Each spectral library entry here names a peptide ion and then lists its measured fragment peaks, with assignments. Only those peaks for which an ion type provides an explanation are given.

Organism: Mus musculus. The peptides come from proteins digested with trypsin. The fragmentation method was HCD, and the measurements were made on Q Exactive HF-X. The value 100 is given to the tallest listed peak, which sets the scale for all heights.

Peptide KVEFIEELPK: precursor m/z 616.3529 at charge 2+
101.1079/5 (a1)
120.0814/7 (imm F)
129.1025/100 (y1-H2O)
147.1133/9 (y1)
211.1447/9 (b2-NH3)
226.1555/9 (y2-H2O)
228.1712/8 (b2)
244.1659/51 (y2)
339.2045/5 (b3-H2O)
357.2545/7 (y3)
372.1775/6 (int IEE)
486.2971/5 (y4)
519.2441/5 (int EFIE)
607.3453/5 (p-H2O 2+)
607.8408/7 (p-NH3 2+)
608.3392/8 (p-NH3 2+ 13C)
728.4198/7 (y6)
988.5374/10 (b8)
1004.5305/28 (y8)
1103.5974/14 (y9)
Probability correct: 99%

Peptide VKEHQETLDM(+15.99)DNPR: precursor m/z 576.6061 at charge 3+
101.0717/32 (imm Q)
102.0559/19 (imm E)
110.0717/16 (imm H)
175.1193/13 (y1)
272.1717/41 (y2)
376.1897/20 (b6 2+)
382.1565/25 (y6 2+)
386.2165/32 (y3)
417.7083/23 (b7-H2O 2+)
426.7147/29 (b7 2+)
476.2702/18 (b4-H2O)
483.2512/14 (b8 2+)
484.2217/18 (y4-NH3)
501.2406/53 (y4)
540.7691/28 (b9 2+)
555.2732/29 (p-CH4SO 3+)
584.2772/32 (y5-CH4SO)
648.2819/44 (y5)
699.3094/60 (y6-CH4SO)
728.8321/14 (b12 2+)
763.3065/100 (y6)
782.8713/20 (y13-CH4SO 2+)
814.8724/18 (y13 2+)
834.4011/18 (b7-H2O)
852.4150/23 (b7)
876.3873/21 (y7)
Probability correct: 99%